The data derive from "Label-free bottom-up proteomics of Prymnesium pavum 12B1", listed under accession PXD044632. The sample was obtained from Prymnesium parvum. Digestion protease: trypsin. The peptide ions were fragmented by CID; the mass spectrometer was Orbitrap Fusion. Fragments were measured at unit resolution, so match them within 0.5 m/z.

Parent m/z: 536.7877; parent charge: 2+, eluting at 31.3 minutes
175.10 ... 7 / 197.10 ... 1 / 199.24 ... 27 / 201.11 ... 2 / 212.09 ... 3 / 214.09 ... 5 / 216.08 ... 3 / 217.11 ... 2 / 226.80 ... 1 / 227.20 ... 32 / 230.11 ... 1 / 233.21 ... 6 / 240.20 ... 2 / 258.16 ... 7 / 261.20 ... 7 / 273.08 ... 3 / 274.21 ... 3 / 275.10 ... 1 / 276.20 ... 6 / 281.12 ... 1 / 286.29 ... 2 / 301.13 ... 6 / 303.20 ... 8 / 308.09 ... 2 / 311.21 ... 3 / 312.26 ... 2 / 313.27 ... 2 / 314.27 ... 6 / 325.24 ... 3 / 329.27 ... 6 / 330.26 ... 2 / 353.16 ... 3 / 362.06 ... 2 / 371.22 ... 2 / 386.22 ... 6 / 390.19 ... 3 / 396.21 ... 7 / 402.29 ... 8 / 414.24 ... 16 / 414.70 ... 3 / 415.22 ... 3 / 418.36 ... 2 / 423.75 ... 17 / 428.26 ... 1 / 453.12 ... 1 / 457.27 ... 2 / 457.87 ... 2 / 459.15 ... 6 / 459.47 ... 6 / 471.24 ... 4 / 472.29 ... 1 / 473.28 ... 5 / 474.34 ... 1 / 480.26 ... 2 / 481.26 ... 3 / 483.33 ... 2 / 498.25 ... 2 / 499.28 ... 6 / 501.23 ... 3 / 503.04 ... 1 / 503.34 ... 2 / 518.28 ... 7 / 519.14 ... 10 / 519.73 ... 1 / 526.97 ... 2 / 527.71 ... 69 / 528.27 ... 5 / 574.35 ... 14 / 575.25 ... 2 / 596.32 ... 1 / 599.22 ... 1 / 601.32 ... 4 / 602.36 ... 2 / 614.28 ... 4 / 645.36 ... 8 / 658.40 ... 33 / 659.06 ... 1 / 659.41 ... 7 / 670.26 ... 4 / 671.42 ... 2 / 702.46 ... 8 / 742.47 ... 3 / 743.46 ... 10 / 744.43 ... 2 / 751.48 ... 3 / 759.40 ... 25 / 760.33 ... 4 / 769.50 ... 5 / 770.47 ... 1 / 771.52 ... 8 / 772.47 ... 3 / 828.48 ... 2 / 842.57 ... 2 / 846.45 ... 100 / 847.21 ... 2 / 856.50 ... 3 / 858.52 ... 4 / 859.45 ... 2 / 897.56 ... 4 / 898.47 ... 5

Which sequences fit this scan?
ILSGGADGQVR
Confidence: almost certain

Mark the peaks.
y9+ = 846.45 | parent-H2O++ = 527.71 | b2+ = 227.20 | a2+ = 199.24 | y8+ = 759.40 | y9++ = 423.75 | y5+ = 574.35 | a9+ = 771.52 | y3+ = 402.29 | y7+ = 702.46 | y6+ = 645.36 | y1+ = 175.10 | b3+ = 314.27 | b6+ = 499.28 | b10+ = 898.47 | b7+ = 614.28 | y8+ M+1 = 760.33 | y2+ = 274.21 | b6-H2O+ = 481.26 | b4-H2O+ = 353.16 | y5+ M+1 = 575.25